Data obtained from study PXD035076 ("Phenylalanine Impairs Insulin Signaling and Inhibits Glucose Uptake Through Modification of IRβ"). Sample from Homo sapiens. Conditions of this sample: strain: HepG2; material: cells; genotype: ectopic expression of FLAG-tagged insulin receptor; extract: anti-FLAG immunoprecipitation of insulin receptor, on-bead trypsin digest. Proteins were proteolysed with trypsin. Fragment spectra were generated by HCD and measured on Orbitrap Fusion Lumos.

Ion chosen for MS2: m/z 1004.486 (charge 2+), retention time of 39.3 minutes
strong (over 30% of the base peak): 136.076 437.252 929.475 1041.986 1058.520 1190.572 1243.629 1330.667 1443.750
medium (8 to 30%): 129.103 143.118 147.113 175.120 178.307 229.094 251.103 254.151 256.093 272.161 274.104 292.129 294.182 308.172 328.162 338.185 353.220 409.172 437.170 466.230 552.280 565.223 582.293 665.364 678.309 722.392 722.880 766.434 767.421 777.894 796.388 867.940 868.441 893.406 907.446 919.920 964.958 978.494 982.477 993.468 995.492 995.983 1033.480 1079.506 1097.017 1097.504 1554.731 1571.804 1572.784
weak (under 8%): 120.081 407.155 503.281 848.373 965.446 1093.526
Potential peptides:
1) GTDYQLSK(cam)EYTLDVYR 90%
Formula: C89H134N22O31 | Share of listed intensity explained: 59% | Bonds covered: 12 of 15 | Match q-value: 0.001 | From protein: Tyrosine--tRNA ligase, cytoplasmic (YARS1, P54577) | Taxon: Homo sapiens
Explained peaks: 175.120 is y1; 338.185 is y2; 437.252 is y3; 552.280 is y4; 665.364 is y5; 929.475 is y7; 1058.520 is y8; 1243.629 is y9; 1330.667 is y10; 1443.750 is y11; 1571.804 is y12; 867.940 is y13++; 274.104 is b3; 437.170 is b4; 565.223 is b5; 678.309 is b6; 1079.506 is b9; 777.894 is y12-NH3++; 256.093 is b3-H2O; 409.172 is a4; 995.492 is p-H2O++; 995.983 is p-NH3++; 292.129 is internal YQ; 407.155 is internal DYQ; 136.076 is Y immonium; 868.441 is y13++ 13C